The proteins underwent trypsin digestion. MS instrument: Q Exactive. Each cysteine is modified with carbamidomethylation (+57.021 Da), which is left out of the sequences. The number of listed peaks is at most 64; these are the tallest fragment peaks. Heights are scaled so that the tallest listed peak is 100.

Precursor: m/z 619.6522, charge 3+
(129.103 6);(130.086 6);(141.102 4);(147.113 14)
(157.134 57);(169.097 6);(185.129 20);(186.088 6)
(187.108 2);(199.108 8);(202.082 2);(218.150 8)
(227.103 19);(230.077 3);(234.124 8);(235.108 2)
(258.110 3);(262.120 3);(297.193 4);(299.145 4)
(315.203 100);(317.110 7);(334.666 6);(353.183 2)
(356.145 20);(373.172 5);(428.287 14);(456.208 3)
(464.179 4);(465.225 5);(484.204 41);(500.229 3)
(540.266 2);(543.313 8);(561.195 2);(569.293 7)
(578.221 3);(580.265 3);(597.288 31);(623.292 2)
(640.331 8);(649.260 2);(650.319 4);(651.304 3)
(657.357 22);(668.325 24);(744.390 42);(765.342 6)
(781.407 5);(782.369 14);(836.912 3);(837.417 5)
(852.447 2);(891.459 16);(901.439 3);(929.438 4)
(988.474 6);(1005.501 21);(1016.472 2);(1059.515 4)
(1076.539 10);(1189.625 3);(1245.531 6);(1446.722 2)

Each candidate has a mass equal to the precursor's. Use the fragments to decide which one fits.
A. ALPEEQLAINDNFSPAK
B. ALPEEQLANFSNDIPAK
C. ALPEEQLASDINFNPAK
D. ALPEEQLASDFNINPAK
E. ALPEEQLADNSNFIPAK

Chosen: B (ALPEEQLANFSNDIPAK).

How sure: 99%
Fragment ions: 147.113 = y(1) | 218.150 = y(2) | 315.203 = y(3) | 428.287 = y(4) | 543.313 = y(5) | 657.357 = y(6) | 744.390 = y(7) | 891.459 = y(8) | 1005.501 = y(9) | 1076.539 = y(10) | 1189.625 = y(11) | 1446.722 = y(13) | 836.912 = y(15)(2+) | 185.129 = b(2) | 540.266 = b(5) | 668.325 = b(6) | 781.407 = b(7) | 852.447 = b(8) | 129.103 = y(1)-H2O | 130.086 = y(1)-NH3 | 297.193 = y(3)-H2O | 640.331 = y(6)-NH3 | 988.474 = y(9)-NH3 | 1059.515 = y(10)-NH3 | 650.319 = b(6)-H2O | 651.304 = b(6)-NH3 | 157.134 = a(2) | 141.102 = int PA-CO | 169.097 = int PA | 186.088 = int AN | 199.108 = int PE-CO | 202.082 = int SN | 227.103 = int PE | 230.077 = int ND | 234.124 = int NF-CO | 235.108 = int FS | 258.110 = int EQ | 262.120 = int NF | 317.110 = int SND | 356.145 = int PEE | 464.179 = int FSND | 484.204 = int PEEQ | 500.229 = int EEQL | 597.288 = int PEEQL | 837.417 = y(15)(2+) iso1